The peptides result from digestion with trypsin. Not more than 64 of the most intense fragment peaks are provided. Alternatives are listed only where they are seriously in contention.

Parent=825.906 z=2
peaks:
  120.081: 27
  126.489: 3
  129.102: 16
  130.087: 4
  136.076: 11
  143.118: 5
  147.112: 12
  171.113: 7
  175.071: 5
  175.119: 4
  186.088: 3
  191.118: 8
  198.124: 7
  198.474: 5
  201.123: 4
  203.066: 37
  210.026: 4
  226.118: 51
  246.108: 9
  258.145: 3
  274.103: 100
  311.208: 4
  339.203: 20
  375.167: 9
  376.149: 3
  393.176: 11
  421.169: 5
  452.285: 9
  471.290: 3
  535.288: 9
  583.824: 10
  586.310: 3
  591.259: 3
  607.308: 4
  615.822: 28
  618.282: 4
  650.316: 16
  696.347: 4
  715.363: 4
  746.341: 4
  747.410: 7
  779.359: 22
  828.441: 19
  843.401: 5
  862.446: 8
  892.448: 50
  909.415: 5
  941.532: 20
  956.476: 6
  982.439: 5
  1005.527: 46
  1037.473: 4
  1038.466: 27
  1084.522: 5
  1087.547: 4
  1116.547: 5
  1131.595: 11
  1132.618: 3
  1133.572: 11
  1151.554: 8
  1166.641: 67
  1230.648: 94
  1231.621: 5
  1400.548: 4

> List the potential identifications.
SDAFPQILEDM(+15.99)IQK
Chance of being right: 99%

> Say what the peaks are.
120.081,F immonium
129.102,y1-H2O
130.087,y1-NH3
147.112,y1
175.071,a2
198.124,int PQ-CO
203.066,b2
226.118,int PQ
246.108,a3
258.145,y2-NH3
274.103,b3
339.203,int PQI
393.176,a4
421.169,b4
452.285,int PQIL
471.290,y4-CH4SO
535.288,y4
583.824,y10-CH4SO++
607.308,y10-NH3++
615.822,y10++
650.316,y5
715.363,y6-CH4SO
779.359,y6
828.441,y7-CH4SO
892.448,y7
941.532,y8-CH4SO
1005.527,y8
1116.547,y9-NH3
1133.572,y9
1166.641,y10-CH4SO
1230.648,y10

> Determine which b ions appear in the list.
b2, b3 and b4.

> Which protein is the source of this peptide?
MEK2 (mek2, A0A8S8ZHY0), residues 291 to 304.

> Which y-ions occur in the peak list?
y1, y4, y5, y6, y7, y8, y9 and y10.

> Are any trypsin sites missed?
None were missed.